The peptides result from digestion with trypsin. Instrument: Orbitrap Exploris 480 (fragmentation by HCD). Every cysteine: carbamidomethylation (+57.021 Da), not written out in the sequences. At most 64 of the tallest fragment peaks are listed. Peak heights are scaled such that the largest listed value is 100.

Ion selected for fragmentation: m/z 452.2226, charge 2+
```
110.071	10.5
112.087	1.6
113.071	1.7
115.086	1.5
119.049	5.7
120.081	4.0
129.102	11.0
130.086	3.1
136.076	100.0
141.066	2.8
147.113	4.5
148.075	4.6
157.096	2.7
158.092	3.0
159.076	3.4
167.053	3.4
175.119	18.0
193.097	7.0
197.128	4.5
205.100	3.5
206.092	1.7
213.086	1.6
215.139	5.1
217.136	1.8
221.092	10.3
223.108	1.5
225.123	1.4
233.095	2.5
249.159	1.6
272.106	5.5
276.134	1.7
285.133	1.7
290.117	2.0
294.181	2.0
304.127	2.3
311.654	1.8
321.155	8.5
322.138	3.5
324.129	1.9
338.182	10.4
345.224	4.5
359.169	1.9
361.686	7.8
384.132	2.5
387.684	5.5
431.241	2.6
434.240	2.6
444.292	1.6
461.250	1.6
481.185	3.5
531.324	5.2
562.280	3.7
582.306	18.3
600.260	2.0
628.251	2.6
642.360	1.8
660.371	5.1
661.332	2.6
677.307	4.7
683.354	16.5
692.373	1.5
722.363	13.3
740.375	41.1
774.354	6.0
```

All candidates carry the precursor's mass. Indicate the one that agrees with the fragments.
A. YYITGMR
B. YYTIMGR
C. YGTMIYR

C, which is YGTMIYR.

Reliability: 99%
Matched peaks: {"112.087": "immonium R-17", "136.076": "immonium Y", "141.066": "internal GT-18", "158.092": "y1-17", "159.076": "internal GT", "175.119": "y1", "193.097": "a2", "205.100": "internal TM-28", "221.092": "b2", "233.095": "internal TM", "272.106": "internal GTM-18", "290.117": "internal GTM", "304.127": "b3-18", "321.155": "y2-17", "322.138": "b3", "338.182": "y2", "361.686": "y6-18(2+)", "434.240": "y3-17", "582.306": "y4", "683.354": "y5", "722.363": "y6-18", "740.375": "y6"}
Likely also present: ELESVGIR, charge 2, m/z 451.75; its peaks: y3 345.224, y4 444.292, y5 531.324, y6 660.371